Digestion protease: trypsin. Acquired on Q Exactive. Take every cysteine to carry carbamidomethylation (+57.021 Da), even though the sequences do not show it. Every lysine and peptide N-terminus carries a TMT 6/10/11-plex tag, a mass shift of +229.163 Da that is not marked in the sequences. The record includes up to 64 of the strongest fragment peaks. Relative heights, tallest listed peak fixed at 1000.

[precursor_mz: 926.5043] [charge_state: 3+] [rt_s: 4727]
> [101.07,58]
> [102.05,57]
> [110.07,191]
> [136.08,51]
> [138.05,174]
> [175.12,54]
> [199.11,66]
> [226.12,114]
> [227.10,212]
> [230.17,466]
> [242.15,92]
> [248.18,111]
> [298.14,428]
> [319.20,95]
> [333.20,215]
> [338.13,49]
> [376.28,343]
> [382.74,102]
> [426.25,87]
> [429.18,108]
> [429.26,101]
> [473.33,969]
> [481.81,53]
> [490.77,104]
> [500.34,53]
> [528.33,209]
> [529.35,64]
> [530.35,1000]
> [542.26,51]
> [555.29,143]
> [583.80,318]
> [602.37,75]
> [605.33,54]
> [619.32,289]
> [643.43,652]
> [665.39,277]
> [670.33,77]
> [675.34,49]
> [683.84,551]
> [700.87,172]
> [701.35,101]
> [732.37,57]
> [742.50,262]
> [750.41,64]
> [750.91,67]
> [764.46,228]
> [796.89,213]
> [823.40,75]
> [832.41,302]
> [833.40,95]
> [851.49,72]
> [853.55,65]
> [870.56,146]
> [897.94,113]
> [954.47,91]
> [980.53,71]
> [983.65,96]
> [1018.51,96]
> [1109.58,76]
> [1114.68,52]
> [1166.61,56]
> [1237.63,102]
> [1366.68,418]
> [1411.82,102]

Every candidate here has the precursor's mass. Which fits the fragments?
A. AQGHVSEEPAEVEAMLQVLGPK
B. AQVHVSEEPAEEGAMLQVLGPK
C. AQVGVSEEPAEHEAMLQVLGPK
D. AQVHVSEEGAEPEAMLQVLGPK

Answer: D
In terms of matched b and y ions, the counts are 15 for A, 26 for B, 16 for C and 33 for D.

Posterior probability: 99%
Ions assigned:
- 376.28: y1
- 473.33: y2
- 530.35: y3
- 643.43: y4
- 742.50: y5
- 870.56: y6
- 983.65: y7
- 1114.68: y8
- 1411.82: y11
- 429.26: b2
- 528.33: b3
- 665.39: b4
- 333.20: b4++
- 764.46: b5
- 382.74: b5++
- 851.49: b6
- 426.25: b6++
- 980.53: b7
- 490.77: b7++
- 1109.58: b8
- 555.29: b8++
- 1166.61: b9
- 583.80: b9++
- 1237.63: b10
- 619.32: b10++
- 1366.68: b11
- 683.84: b11++
- 732.37: b12++
- 796.89: b13++
- 832.41: b14++
- 897.94: b15++
- 954.47: b16++
- 1018.51: b17++
- 823.40: b14-H2O++
- 500.34: a3
- 199.11: int. EP-CO
- 227.10: int. EP
- 242.15: int. LQ
- 298.14: int. AEP
- 429.18: int. PEAM
- 542.26: int. PEAML
- 101.07: imm(Q)
- 102.05: imm(E)
- 110.07: imm(H)
- 230.17: tag ion